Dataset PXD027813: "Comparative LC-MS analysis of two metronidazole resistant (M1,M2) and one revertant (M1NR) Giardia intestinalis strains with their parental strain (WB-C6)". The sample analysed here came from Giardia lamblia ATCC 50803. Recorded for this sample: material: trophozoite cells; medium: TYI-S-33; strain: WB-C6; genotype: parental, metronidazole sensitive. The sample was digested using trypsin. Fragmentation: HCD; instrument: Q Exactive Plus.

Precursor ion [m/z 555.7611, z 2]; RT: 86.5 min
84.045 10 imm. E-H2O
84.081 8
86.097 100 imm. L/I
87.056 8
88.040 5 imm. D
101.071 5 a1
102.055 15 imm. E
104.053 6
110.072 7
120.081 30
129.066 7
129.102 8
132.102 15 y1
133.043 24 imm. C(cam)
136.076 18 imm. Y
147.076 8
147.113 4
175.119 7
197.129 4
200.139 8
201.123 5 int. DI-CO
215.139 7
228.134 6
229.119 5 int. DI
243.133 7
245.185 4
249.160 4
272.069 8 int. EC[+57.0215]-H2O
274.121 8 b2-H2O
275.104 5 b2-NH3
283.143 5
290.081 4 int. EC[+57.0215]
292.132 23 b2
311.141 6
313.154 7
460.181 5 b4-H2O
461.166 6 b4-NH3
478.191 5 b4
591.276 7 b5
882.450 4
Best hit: QYADIVEC[+57.0215]L - 0.98
PTMs: carbamidomethylation on C8
Molecular formula: C48H75N11O17S
Share of listed intensity explained: 64%
Bonds covered: 4 of 8
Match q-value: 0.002
Protein match: Ribosomal protein S12 (GL50803_0033862, A8BUG8)
Protein's organism: Giardia intestinalis
Cleavage: one end was not made by the enzyme